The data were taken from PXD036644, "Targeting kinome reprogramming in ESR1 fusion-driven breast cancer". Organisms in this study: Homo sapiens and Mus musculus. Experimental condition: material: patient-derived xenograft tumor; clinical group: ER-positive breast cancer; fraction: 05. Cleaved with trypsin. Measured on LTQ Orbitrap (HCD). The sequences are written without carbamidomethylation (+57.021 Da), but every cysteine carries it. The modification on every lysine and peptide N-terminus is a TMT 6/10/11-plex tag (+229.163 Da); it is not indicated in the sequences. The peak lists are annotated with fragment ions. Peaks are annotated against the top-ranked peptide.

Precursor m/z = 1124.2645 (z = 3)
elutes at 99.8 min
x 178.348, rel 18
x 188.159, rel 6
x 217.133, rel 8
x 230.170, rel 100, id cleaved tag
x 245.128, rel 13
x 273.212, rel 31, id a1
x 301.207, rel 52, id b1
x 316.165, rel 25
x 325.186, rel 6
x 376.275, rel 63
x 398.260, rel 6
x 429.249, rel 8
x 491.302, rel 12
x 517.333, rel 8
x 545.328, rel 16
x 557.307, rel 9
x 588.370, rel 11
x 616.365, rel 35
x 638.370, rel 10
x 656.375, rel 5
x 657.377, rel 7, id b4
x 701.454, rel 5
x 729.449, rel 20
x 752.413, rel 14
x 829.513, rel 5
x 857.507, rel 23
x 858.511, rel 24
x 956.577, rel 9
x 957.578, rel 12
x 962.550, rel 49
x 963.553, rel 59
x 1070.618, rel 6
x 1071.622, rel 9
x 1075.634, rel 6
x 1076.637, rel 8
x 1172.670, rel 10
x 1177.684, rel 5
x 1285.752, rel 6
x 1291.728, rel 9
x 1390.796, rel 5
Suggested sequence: AVQEIKPGEEVFTSYIDLLYPTEDR (low)
Likely also present: APFALQVNTLPLNFDK (2+), giving y1 376.275 | b2 398.260 | y2 491.302 | b3 545.328 | b4 616.365 | y3 638.370 | b5 729.449 | y4 752.413 | b6 857.507 | b7 956.577 | y6 962.550 | b8 1070.618 | y7 1075.634